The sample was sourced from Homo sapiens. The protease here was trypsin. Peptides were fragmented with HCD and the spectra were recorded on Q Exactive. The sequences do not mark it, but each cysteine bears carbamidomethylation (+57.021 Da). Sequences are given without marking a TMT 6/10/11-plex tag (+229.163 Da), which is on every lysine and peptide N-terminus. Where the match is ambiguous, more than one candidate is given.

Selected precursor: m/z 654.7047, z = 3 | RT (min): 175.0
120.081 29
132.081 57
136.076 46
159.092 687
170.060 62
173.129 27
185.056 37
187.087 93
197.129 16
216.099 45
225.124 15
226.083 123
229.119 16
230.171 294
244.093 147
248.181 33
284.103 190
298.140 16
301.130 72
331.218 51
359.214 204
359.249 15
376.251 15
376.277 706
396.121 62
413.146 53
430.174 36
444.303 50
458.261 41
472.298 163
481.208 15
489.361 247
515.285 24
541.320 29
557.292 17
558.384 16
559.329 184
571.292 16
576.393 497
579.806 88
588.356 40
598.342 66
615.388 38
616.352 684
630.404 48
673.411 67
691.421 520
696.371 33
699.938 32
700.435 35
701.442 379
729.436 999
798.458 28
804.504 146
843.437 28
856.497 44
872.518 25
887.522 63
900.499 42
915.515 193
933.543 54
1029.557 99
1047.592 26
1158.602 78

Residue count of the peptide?
Peptide length = 13 residues.

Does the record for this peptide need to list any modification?
No.

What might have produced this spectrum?
EISGLWNELDSLK - 99%

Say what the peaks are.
[(376.277, "y1+"), (489.361, "y2+"), (576.393, "y3+"), (691.421, "y4+"), (804.504, "y5+"), (933.543, "y6+"), (1047.592, "y7+"), (359.214, "b1+"), (472.298, "b2+"), (559.329, "b3+"), (616.352, "b4+"), (729.436, "b5+"), (915.515, "b6+"), (1029.557, "b7+"), (1158.602, "b8+"), (359.249, "y1-NH3+"), (558.384, "y3-H2O+"), (673.411, "y4-H2O+"), (541.320, "b3-H2O+"), (598.342, "b4-H2O+"), (331.218, "a1+"), (444.303, "a2+"), (588.356, "a4+"), (701.442, "a5+"), (887.522, "a6+"), (216.099, "int. NE-CO"), (226.083, "int. NE-H2O"), (229.119, "int. LD"), (244.093, "int. NE"), (301.130, "int. WN"), (430.174, "int. WNE"), (159.092, "imm W"), (230.171, "cleaved tag")]

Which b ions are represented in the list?
b1, b2, b3, b4, b5, b6, b7 and b8.

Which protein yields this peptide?
Kinectin (KTN1, Q86UP2), residues 1007 to 1019.